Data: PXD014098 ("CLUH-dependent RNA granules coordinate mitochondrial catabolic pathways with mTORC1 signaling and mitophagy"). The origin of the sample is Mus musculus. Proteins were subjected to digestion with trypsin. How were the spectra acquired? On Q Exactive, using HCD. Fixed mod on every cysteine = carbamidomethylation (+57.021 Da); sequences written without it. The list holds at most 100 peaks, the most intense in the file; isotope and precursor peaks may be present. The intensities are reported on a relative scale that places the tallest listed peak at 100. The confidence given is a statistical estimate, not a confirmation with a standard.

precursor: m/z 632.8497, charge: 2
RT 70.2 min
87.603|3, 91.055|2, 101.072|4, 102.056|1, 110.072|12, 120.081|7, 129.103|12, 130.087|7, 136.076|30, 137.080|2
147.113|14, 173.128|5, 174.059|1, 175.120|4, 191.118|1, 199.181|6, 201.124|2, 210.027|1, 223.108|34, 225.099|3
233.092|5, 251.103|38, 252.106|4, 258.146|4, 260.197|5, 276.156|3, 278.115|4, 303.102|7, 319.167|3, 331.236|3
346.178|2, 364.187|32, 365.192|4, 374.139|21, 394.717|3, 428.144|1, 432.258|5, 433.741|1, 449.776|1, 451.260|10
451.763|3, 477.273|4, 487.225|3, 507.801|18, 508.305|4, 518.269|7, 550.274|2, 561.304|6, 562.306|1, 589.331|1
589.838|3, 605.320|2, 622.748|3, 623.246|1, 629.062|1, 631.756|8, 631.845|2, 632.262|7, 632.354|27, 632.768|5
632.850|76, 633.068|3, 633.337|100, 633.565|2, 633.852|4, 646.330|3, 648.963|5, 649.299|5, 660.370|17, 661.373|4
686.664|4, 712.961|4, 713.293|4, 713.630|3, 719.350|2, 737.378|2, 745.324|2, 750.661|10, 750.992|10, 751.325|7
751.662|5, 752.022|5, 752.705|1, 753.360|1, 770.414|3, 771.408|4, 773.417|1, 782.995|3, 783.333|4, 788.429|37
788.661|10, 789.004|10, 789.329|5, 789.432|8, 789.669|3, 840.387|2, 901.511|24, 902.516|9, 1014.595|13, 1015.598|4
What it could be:
  SYLIQVEREK 0.99
Modifications: none; Monoisotopic mass: 1263.6823 Da; Error: +2.0 ppm; Matched intensity: 53%; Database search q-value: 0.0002; Protein: Mitotic spindle assembly checkpoint protein MAD1 (Mad1l1, Q9WTX8); Taxon: Mus musculus
Peak identities: 632.850 = p++, 251.103 = b2, 788.429 = y6, 223.108 = a2, 364.187 = b3, 136.076 = immonium Y, 901.511 = y7, 507.801 = y8++, 660.370 = y5, 147.113 = y1, 1014.595 = y8, 129.103 = y1-H2O, 451.260 = y7++, 902.516 = y7 isotope, 130.087 = y1-NH3, 561.304 = y4, 233.092 = b2-H2O, 432.258 = y3, 101.072 = immonium Q, 771.408 = y6-NH3, 661.373 = y5 isotope, 477.273 = b4, 508.305 = y8++ isotope, 252.106 = b2 isotope, 365.192 = b3 isotope, 1015.598 = y8 isotope, 258.146 = y2-H2O, 276.156 = y2, 770.414 = y6-H2O, 451.763 = y7++ isotope, 394.717 = y6++, 137.080 = immonium Y isotope, 346.178 = b3-H2O, 102.056 = immonium E, 562.306 = y4 isotope, 589.331 = y9++